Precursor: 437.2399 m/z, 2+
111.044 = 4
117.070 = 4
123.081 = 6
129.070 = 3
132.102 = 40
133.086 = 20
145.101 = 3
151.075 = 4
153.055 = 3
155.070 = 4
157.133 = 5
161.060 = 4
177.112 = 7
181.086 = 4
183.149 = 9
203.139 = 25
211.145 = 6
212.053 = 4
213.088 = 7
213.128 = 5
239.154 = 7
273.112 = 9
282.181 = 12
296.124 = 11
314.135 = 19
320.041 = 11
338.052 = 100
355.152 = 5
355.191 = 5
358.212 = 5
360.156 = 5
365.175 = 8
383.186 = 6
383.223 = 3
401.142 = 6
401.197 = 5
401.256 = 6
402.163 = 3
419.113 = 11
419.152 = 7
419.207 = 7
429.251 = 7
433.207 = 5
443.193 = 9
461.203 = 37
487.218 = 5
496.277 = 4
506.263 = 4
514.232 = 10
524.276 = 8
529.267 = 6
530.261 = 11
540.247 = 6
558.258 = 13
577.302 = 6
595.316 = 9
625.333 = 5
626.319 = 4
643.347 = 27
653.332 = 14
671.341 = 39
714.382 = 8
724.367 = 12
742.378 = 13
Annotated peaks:
  132.102 y1
  203.139 y2
  282.181 int(PLA)
  296.124 int(PDT-H2O)
  314.135 int(PDT)
  360.156 b3
  433.207 a4
  443.193 b4-H2O
  461.203 b4
  524.276 int(PDTPL)
  530.261 a5
  540.247 b5-H2O
  558.258 b5
  643.347 a6
  653.332 b6-H2O
  671.341 b6
  714.382 a7
  724.367 b7-H2O
  742.378 b7
First choice: FPDTPLAL - high, 98%
Formula: C42H64N8O12
Calculated monoisotopic mass: 872.4644 Da
Precursor mass error: +1.0 ppm
Share of listed intensity explained: 46%
Source protein: Interleukin enhancer-binding factor 3 (ILF3, Q12906)
Neutral mass: 872.465 Da

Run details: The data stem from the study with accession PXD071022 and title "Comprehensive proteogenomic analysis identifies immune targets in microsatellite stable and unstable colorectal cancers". Organism of origin: Homo sapiens. Enzyme field: none; sample not digested. For these measurements the instrument was Orbitrap Ascend.